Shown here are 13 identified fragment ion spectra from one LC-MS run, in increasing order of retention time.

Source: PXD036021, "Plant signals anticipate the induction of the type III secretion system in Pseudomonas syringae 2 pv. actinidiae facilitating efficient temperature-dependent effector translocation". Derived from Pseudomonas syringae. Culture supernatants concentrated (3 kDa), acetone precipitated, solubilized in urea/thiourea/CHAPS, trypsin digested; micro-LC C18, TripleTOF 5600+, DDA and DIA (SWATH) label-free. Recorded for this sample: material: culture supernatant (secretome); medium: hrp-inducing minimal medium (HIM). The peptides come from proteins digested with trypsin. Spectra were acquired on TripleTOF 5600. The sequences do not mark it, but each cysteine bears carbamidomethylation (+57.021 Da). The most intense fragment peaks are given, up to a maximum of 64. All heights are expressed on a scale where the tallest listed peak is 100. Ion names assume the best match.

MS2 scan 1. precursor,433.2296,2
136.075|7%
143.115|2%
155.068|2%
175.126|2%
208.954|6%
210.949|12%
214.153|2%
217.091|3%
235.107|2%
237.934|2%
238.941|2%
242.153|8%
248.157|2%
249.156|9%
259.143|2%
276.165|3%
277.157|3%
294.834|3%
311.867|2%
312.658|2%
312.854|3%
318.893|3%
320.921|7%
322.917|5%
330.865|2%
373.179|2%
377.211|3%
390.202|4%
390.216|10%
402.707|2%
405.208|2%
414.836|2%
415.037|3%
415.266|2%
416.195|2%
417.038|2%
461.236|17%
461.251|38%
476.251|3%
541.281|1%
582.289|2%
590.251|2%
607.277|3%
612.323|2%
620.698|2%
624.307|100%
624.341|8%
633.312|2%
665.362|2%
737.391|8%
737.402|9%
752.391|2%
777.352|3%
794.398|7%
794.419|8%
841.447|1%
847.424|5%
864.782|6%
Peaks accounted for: 276.165 is y2, 390.216 is y3, 461.251 is y4, 624.307 is y5, 312.658 is y5++, 737.391 is y6, 794.419 is y7, 242.153 is b3, 405.208 is b4, 476.251 is b5, 259.143 is y2-NH3, 373.179 is y3-NH3, 607.277 is y5-NH3, 214.153 is a3, 235.107 is internal YA, 277.157 is internal LY, 136.075 is Y immonium
Putative IDs:
1. AGLYANTR | 0.99
Monoisotopic mass: 864.4454 Da
Error: -0.8 ppm
Intensity explained: 56%

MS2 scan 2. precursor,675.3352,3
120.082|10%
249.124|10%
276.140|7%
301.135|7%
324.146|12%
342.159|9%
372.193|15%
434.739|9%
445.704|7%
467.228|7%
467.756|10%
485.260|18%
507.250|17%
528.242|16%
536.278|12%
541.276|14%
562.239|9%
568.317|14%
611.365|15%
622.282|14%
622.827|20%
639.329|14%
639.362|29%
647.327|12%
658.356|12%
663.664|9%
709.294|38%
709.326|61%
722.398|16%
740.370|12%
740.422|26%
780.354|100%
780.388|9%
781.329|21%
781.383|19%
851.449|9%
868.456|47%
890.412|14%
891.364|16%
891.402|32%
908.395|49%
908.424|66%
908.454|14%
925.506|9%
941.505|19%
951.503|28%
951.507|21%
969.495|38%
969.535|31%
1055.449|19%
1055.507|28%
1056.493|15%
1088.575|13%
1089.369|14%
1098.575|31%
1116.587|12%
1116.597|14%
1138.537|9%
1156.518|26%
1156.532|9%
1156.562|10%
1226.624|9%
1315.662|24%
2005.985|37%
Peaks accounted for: 507.250 is y4, 622.282 is y5, 709.326 is y6, 780.354 is y7, 908.424 is y8, 528.242 is y9++, 1156.532 is y10, 372.193 is b3, 568.317 is b5, 639.362 is b6, 868.456 is b8, 434.739 is b8++, 969.495 is b9, 485.260 is b9++, 1116.587 is b10, 622.827 is b11++, 1315.662 is b12, 890.412 is y8-H2O, 891.402 is y8-NH3, 445.704 is y8-H2O++, 1138.537 is y10-H2O, 722.398 is b7-H2O, 851.449 is b8-NH3, 951.503 is b9-H2O, 1098.575 is b10-H2O, 1226.624 is b11-H2O, 611.365 is a6, 1088.575 is a10, 249.124 is internal TF, 120.082 is F immonium
Putative IDs:
1. TNRPVATQTFQASDCTVK | 0.99
Monoisotopic mass: 2022.9793 Da
Error: +2.2 ppm
Intensity explained: 55%

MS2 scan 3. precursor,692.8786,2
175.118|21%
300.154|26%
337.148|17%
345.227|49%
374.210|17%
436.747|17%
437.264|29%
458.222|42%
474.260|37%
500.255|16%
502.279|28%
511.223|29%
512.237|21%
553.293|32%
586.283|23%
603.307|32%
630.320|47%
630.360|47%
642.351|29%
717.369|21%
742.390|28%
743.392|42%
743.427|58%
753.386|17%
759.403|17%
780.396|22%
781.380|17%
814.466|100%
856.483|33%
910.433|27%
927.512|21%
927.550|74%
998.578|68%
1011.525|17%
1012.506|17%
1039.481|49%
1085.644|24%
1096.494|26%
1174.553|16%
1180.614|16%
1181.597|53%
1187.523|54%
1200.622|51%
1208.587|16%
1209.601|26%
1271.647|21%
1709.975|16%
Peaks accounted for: 175.118 is y1, 374.210 is y4, 502.279 is y5, 630.320 is y6, 743.427 is y7, 814.466 is y8, 927.550 is y9, 998.578 is y10, 1200.622 is y12, 1271.647 is y13, 300.154 is b3, 458.222 is b5, 642.351 is b7, 553.293 is b6-H2O
Putative IDs:
1. LADSALALQQAGAR | 0.99
Monoisotopic mass: 1383.7470 Da
Error: -3.2 ppm
Intensity explained: 41%
From protein: Autotransporter domain-containing esterase (YA0595_09420, A0AAW4DY07)
Organism: Pseudomonas syringae

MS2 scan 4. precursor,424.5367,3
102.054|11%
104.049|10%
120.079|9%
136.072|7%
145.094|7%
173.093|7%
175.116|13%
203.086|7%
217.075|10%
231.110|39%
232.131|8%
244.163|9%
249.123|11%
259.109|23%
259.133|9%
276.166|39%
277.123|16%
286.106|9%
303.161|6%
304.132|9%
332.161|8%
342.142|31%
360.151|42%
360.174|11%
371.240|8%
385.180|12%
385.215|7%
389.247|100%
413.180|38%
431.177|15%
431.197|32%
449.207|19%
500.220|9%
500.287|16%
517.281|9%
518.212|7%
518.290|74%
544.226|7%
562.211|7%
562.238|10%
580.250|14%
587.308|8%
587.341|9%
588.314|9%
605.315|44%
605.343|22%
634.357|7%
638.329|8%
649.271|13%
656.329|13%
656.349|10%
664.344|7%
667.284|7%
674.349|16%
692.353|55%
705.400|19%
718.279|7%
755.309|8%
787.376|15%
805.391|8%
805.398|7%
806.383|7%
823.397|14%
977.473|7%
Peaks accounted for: 175.116 is y1, 276.166 is y2, 389.247 is y3, 518.290 is y4, 605.315 is y5, 303.161 is y5++, 692.353 is y6, 823.397 is y7, 277.123 is b2, 449.207 is b4, 580.250 is b5, 667.284 is b6, 371.240 is y3-H2O, 500.287 is y4-H2O, 587.308 is y5-H2O, 674.349 is y6-H2O, 805.391 is y7-H2O, 806.383 is y7-NH3, 977.473 is y9-H2O, 259.109 is b2-H2O, 360.151 is b3-H2O, 431.197 is b4-H2O, 562.238 is b5-H2O, 649.271 is b6-H2O, 102.054 is a1, 249.123 is a2, 173.093 is internal TA, 203.086 is internal AM, 304.132 is internal TAM, 120.079 is F immonium
Putative IDs:
1. EFTAMSSELTR | 0.99
Monoisotopic mass: 1270.5864 Da
Error: +1.5 ppm
Intensity explained: 61%

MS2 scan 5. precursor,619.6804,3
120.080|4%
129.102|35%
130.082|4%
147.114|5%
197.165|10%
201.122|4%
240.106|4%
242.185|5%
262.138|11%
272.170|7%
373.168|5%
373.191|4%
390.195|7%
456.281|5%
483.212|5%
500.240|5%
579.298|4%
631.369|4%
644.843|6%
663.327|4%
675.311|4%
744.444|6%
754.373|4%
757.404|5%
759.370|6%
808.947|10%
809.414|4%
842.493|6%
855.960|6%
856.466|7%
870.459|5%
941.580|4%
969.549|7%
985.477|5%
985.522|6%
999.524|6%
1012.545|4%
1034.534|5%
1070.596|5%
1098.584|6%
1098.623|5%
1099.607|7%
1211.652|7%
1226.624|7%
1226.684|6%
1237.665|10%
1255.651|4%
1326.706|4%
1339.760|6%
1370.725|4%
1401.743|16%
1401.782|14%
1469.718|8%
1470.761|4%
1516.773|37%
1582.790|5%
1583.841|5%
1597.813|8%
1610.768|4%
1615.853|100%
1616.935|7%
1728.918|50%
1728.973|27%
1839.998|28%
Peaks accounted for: 147.114 is y1, 262.138 is y2, 390.195 is y3, 985.477 is y8, 644.843 is y10++, 1401.743 is y11, 1516.773 is y12, 1615.853 is y13, 1728.918 is y14, 242.185 is b2, 456.281 is b4, 1339.760 is b11, 855.960 is b14++, 129.102 is y1-H2O, 373.168 is y3-NH3, 500.240 is y4-H2O, 1597.813 is y13-H2O, 856.466 is y14-NH3++, 120.080 is F immonium
Putative IDs:
1. KIVDLFRPQIEQQDK | 0.99
Monoisotopic mass: 1856.0156 Da
Error: +2.0 ppm
Intensity explained: 52%
From protein: Iron uptake system component EfeM (efeM, Q4ZR20)
Organism: Pseudomonas syringae

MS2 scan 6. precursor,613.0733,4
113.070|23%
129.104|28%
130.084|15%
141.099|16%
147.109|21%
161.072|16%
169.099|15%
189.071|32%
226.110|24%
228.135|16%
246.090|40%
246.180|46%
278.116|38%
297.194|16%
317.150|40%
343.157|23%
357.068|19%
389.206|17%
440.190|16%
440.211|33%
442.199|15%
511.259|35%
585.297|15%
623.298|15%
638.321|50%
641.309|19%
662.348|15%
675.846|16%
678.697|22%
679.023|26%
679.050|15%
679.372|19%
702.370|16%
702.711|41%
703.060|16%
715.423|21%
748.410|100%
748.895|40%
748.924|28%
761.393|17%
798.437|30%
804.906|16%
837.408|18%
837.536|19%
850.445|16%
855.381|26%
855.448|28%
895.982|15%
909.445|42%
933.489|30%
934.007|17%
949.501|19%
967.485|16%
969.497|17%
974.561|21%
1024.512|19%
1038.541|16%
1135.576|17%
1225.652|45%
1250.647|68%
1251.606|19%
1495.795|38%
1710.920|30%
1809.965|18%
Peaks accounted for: 246.180 is y2, 837.536 is y7, 974.561 is y8, 1495.795 is y13, 748.410 is y13++, 855.448 is y15++, 933.489 is y17++, 678.697 is y19+++, 702.370 is y20+++, 189.071 is b2, 246.090 is b3, 641.309 is b8, 130.084 is y1-NH3, 895.982 is y16-H2O++, 623.298 is b8-H2O, 837.408 is b10-H2O, 161.072 is a2, 228.135 is internal GVA, 440.211 is internal PAGVD
Putative IDs:
1. GMGVAPAGVDVPETGHHHLLIDVK | 0.90
Monoisotopic mass: 2448.2584 Da
Error: +2.3 ppm
Intensity explained: 33%

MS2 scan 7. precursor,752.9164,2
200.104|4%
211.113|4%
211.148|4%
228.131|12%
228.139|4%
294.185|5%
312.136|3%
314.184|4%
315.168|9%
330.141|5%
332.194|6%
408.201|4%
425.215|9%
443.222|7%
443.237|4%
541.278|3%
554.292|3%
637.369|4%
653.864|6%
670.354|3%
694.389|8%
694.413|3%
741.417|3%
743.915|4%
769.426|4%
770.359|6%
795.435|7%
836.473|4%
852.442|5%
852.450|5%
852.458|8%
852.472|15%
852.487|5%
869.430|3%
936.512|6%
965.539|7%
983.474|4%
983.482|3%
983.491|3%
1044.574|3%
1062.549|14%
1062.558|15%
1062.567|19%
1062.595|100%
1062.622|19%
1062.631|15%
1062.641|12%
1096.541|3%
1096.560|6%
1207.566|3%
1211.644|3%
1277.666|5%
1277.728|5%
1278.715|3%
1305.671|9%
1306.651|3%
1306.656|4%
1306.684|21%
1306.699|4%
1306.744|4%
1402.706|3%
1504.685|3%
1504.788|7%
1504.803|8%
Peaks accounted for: 294.185 is y2, 637.369 is y5, 694.389 is y6, 795.435 is y7, 852.458 is y8, 965.539 is y9, 1062.595 is y10, 1277.666 is y12, 228.131 is b2, 315.168 is b3, 443.222 is b4, 1211.644 is b12, 1044.574 is y10-H2O, 425.215 is b4-H2O, 1504.803 is p, 330.141 is internal NSQ
Putative IDs:
1. LNSQPIGTGPFVFK | 0.99
Monoisotopic mass: 1503.8086 Da
Error: +6.4 ppm
Intensity explained: 40%

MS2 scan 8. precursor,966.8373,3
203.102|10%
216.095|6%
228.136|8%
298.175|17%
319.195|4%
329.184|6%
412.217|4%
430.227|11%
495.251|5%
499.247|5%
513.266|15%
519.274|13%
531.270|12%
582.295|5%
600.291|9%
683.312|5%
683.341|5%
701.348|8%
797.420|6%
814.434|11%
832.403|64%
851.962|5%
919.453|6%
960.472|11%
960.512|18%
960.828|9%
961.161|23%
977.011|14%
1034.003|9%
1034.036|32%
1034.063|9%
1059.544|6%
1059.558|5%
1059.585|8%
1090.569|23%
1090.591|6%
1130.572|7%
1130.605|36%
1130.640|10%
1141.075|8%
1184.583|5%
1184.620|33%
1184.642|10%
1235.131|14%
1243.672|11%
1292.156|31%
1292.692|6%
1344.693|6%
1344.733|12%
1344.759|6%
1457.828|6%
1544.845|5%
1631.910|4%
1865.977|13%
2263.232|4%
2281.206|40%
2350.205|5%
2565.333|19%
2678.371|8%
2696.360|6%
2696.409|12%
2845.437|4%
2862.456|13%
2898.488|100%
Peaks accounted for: 319.195 is y3, 519.274 is y5, 832.403 is y8, 960.512 is y9, 1059.558 is y10, 1130.605 is y11, 1243.672 is y12, 1344.733 is y13, 1457.828 is y14, 1544.845 is y15, 1631.910 is y16, 851.962 is y17++, 1865.977 is y18, 977.011 is y19++, 1034.036 is y20++, 1090.569 is y21++, 2281.206 is y22, 1184.620 is y23++, 1235.131 is y24++, 1292.156 is y25++, 2696.409 is y26, 203.102 is b2, 430.227 is b4, 531.270 is b5, 1034.063 is b20++, 2350.205 is y23-H2O, 2565.333 is y25-H2O, 2678.371 is y26-H2O, 298.175 is b3-H2O, 412.217 is b4-H2O, 513.266 is b5-H2O, 600.291 is b6-H2O, 701.348 is b7-H2O, 814.434 is b8-H2O, 960.828 is p-H2O+++, 961.161 is p-NH3+++, 2898.488 is p, 216.095 is internal NT, 228.136 is internal IN
Putative IDs:
1. TTINTSTLNSYASSLTIAVKPTDAEATK | 0.99
Monoisotopic mass: 2897.4870 Da
Error: +1.1 ppm
Intensity explained: 80%
From protein: FlxA-like protein (YA0595_19035, A0AAW4E3L7)
Organism: Pseudomonas syringae

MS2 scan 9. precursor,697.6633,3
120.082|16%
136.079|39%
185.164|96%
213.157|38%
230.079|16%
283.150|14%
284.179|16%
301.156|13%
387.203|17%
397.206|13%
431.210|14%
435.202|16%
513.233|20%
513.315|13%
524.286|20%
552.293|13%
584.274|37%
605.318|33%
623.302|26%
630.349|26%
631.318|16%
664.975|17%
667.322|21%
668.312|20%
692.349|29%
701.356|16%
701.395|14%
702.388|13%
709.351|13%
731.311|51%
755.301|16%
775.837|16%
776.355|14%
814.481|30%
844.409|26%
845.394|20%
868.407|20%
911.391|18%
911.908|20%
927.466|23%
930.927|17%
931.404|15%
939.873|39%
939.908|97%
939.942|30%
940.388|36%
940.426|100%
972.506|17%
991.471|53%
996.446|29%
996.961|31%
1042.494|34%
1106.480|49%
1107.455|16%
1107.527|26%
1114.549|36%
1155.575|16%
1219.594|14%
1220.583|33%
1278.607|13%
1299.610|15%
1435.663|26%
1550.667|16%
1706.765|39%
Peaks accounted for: 513.233 is y4, 584.274 is y5, 731.311 is y6, 844.409 is y7, 991.471 is y8, 1106.480 is y9, 1219.594 is y10, 1435.663 is y12, 1550.667 is y13, 775.837 is y13++, 1706.765 is y15, 911.391 is y16++, 939.908 is y17++, 996.446 is y18++, 213.157 is b2, 927.466 is y8-CH4SO, 1042.494 is y9-CH4SO, 1155.575 is y10-CH4SO, 931.404 is y17-NH3++, 185.164 is a2, 120.082 is F immonium
Putative IDs:
1. VLGDGVDDTIDFLM(+15.99)ANDHK | 0.99
Monoisotopic mass: 2089.9626 Da
Error: +2.6 ppm
Intensity explained: 43%

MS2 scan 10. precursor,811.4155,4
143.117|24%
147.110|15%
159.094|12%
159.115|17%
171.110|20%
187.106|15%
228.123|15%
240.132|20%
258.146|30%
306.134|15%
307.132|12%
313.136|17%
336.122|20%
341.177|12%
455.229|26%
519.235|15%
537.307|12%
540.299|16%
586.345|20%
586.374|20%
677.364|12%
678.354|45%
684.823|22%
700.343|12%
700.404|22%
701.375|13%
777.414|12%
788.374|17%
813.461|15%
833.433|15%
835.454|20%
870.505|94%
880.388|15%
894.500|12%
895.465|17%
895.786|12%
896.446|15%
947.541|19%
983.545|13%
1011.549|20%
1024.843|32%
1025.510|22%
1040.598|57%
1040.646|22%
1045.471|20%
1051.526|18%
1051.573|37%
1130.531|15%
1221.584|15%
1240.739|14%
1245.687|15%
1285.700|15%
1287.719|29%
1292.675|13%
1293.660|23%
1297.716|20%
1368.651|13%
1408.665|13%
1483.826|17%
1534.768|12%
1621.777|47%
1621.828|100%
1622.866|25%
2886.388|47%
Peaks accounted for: 147.110 is y1, 586.345 is y5, 700.404 is y6, 870.505 is y8, 1040.598 is y10, 1240.739 is y12, 1483.826 is y14, 1011.549 is y18++, 895.465 is y24+++, 2886.388 is y26, 1024.843 is y28+++, 171.110 is b2, 258.146 is b3, 1221.584 is b12, 1368.651 is b13, 684.823 is b13++, 1045.471 is b19++, 1130.531 is b21++, 240.132 is b3-H2O, 143.117 is a2, 159.094 is W immonium
Putative IDs:
1. AVSVSDPDNKHAFPYMWGSIGIGINPDKVK | 0.99
Monoisotopic mass: 3241.6230 Da
Error: +3.0 ppm
Intensity explained: 38%

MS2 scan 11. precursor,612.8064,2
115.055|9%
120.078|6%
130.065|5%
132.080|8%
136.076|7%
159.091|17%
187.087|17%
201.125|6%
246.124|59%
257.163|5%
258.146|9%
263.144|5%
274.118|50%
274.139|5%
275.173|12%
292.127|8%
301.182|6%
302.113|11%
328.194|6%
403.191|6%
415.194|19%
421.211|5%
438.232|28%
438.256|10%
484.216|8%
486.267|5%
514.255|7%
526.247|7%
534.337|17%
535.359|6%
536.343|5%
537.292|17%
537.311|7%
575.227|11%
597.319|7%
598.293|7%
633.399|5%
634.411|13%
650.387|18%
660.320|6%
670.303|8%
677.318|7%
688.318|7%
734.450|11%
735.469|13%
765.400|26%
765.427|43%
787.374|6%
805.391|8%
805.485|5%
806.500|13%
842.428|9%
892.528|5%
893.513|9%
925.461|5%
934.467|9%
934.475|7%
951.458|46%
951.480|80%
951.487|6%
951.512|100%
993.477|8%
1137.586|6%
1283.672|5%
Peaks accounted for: 275.173 is y2, 438.232 is y3, 537.311 is y4, 650.387 is y5, 765.427 is y6, 951.487 is y7, 1137.586 is y8, 274.118 is b2, 575.227 is b4, 688.318 is b5, 787.374 is b6, 257.163 is y2-H2O, 258.146 is y2-NH3, 421.211 is y3-NH3, 934.467 is y7-NH3, 670.303 is b5-H2O, 246.124 is a2, 660.320 is a5, 136.076 is Y immonium, 159.091 is W immonium
Putative IDs:
1. SWWDLVYQK | 0.99
Monoisotopic mass: 1223.5975 Da
Error: +0.6 ppm
Intensity explained: 35%

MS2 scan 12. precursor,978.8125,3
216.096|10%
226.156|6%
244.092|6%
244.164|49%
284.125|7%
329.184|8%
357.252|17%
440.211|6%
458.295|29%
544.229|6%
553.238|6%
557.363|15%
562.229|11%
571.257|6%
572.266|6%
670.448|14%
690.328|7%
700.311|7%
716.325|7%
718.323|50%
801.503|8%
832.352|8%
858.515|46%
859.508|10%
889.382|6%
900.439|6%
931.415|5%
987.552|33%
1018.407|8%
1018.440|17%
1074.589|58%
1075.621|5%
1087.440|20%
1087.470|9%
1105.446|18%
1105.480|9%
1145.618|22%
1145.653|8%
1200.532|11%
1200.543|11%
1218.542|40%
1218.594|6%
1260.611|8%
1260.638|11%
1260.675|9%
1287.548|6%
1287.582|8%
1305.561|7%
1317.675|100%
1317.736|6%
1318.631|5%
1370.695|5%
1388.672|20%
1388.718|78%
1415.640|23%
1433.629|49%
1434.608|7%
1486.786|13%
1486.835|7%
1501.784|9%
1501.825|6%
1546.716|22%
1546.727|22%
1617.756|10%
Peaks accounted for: 244.164 is y2, 357.252 is y3, 458.295 is y4, 557.363 is y5, 670.448 is y6, 801.503 is y7, 858.515 is y8, 987.552 is y9, 1074.589 is y10, 1145.618 is y11, 1260.638 is y12, 1317.675 is y13, 1388.718 is y14, 1501.784 is y15, 562.229 is b5, 718.323 is b7, 889.382 is b9, 1018.440 is b10, 1105.446 is b11, 1218.542 is b12, 1305.561 is b13, 1433.629 is b14, 1546.716 is b15, 1617.756 is b16, 226.156 is y2-H2O, 1370.695 is y14-H2O, 544.229 is b5-H2O, 700.311 is b7-H2O, 1087.440 is b11-H2O, 1200.532 is b12-H2O, 1287.582 is b13-H2O, 1415.640 is b14-H2O, 690.328 is a7, 216.096 is internal SQ, 244.092 is internal NE, 284.125 is internal GPE, 440.211 is internal PEGVG
Putative IDs:
1. FMGPEGVGNESISQIAGDASEGMLVTLPK | 0.99
Monoisotopic mass: 2933.4151 Da
Error: +0.2 ppm
Intensity explained: 79%
From protein: Branched-chain amino acid ABC transporter substrate-binding protein (YA0595_17825, A0AAW4E0Z7)
Organism: Pseudomonas syringae

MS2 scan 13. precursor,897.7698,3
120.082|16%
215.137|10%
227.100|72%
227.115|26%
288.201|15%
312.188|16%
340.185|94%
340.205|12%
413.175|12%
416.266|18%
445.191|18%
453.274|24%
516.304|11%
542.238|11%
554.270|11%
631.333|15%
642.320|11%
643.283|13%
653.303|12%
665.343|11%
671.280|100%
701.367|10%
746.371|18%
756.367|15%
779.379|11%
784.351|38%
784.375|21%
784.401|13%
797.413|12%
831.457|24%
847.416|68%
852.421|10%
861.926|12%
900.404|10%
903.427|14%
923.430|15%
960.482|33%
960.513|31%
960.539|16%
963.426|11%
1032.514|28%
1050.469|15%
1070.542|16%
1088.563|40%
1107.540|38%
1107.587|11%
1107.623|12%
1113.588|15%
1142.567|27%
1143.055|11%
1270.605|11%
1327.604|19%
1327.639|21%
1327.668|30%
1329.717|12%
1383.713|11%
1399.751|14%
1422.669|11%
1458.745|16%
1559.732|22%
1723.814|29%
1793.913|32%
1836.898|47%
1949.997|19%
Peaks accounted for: 288.201 is y2, 516.304 is y4, 631.333 is y5, 746.371 is y6, 847.416 is y7, 960.513 is y8, 1107.587 is y9, 1327.639 is y11, 903.427 is b8, 1107.540 is b10, 554.270 is b10++, 784.375 is y14-NH3++, 1142.567 is y21-NH3++, 784.351 is b15-NH3++, 445.191 is internal LTDD, 120.082 is F immonium
Putative IDs:
1. DFKNNGNLFGGSIGYFLTDDVELR | 0.90
Monoisotopic mass: 2690.2976 Da
Error: -3.7 ppm
Intensity explained: 26%
From protein: OmpA family protein (YA0595_07895, A0AAW4DW74)
Organism: Pseudomonas syringae